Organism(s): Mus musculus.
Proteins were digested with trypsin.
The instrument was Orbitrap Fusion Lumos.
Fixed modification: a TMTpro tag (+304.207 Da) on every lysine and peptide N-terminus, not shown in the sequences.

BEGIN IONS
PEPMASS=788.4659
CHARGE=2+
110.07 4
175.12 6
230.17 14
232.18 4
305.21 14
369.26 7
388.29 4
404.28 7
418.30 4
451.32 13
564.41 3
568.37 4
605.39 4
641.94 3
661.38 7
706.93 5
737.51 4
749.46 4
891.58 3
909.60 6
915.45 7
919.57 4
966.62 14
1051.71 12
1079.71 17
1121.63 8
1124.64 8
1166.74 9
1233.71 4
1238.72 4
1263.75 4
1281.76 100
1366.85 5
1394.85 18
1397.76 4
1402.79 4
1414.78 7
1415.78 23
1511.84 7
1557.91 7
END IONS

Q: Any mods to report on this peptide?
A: No reportable modification.

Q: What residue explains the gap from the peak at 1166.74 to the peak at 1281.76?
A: The step is 115.02; aspartate (D) has residue mass 115.03 and matches it.

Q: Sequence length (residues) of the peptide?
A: Number of residues: 9.

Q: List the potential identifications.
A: KTAGLSDLY
Certainty: 0.99
Next best: -

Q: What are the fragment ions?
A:
| m/z | ion |
|---|---|
| 1281.76 | b7 |
| 1394.85 | b8 |
| 1079.71 | b5 |
| 305.21 | cleaved tag |
| 966.62 | b4 |
| 1051.71 | a5 |
| 1166.74 | b6 |
| 909.60 | b3 |
| 1366.85 | a8 |
| 737.51 | b1 |
| 1263.75 | b7-H2O |

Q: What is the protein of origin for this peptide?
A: Tumor susceptibility gene 101 protein (Tsg101, Q61187), residues 383 to 391.

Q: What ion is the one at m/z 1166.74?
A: At m/z 1166.74: b6, corresponding to the first 6 residues (KTAGLS), charge 1+.

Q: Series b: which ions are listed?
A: b1, b3, b4, b5, b6, b7 and b8.